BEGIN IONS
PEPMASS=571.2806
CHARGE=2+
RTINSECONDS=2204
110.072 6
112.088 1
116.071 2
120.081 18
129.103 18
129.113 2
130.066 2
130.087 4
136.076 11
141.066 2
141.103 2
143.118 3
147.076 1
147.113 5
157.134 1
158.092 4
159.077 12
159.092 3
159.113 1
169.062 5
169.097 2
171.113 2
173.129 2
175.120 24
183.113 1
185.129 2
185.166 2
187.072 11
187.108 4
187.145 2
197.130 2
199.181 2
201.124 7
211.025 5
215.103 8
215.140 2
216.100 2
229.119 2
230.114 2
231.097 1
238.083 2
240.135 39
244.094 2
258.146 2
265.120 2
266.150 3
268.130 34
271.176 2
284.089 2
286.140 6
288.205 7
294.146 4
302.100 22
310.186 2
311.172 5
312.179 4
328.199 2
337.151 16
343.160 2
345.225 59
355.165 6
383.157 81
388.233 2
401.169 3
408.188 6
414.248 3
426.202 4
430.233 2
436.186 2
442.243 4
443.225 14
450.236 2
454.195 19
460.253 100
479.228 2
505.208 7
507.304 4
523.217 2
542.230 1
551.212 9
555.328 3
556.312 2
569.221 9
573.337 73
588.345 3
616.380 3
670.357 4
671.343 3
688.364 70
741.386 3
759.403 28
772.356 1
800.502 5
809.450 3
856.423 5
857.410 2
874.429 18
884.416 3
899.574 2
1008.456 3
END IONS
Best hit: EGDVTASHGLR
Assignment confidence: 90%
Close rivals: none close
Modified residues: none; Mass error: -5.0 ppm; Explained intensity: 26%; Cleavages seen: 6 of 10; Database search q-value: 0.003; Taxon: Homo sapiens; Observed mass: 1140.547 Da; Residues the ladder does not order: E1-G2, T5-H8
Annotation: 175.120 y1 +R; 288.205 y2 +L; 345.225 y3 +G; 187.072 b2 +EG; 302.100 b3 +D; 401.169 b4 +V; 158.092 y1-NH3; 271.176 y2-NH3; 328.199 y3-NH3; 169.062 b2-H2O; 284.089 b3-H2O; 383.157 b4-H2O; 159.077 a2; 110.072 imm. H; 112.088 imm. R-NH3; 129.113 imm. R

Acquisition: The sample was sourced from Homo sapiens. The protein sample was treated with trypsin for digestion. The experiment used Orbitrap Fusion Lumos as its mass spectrometer.